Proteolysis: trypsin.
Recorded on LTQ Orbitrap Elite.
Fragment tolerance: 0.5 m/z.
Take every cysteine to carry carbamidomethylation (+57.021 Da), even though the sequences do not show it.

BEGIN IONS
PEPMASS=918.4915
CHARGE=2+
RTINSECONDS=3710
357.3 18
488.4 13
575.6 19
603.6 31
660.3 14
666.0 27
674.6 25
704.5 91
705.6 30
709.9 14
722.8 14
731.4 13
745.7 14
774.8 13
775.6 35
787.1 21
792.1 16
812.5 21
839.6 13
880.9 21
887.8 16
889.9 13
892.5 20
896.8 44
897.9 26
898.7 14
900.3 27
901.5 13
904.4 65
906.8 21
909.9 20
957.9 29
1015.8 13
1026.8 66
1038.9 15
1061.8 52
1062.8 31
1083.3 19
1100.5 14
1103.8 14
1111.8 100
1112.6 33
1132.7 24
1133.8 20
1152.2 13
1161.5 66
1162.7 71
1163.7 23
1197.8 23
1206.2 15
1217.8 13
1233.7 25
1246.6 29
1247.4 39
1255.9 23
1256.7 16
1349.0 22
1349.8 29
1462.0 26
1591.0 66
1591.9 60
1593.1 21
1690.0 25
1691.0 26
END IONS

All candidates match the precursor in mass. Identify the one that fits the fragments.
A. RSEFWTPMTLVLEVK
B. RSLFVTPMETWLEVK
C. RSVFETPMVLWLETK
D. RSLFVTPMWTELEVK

Answer: B (RSLFVTPMETWLEVK). In terms of matched b and y ions, the counts are 9 for A, 17 for B, 3 for C and 14 for D.

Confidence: very high, 99%
Peak labels: 357.3 = b3; 488.4 = y4; 575.6 = a5; 603.6 = b5; 674.6 = y5; 704.5 = b6; 705.6 = b6 M+1; 775.6 = y6; 909.9 = prec-H2O^2; 1061.8 = b9; 1062.8 = b9 M+1; 1132.7 = y9; 1133.8 = y9 M+1; 1162.7 = b10; 1163.7 = b10 M+1; 1233.7 = y10; 1349.0 = b11; 1462.0 = b12; 1591.0 = b13; 1591.9 = b13 M+1; 1690.0 = b14; 1691.0 = b14 M+1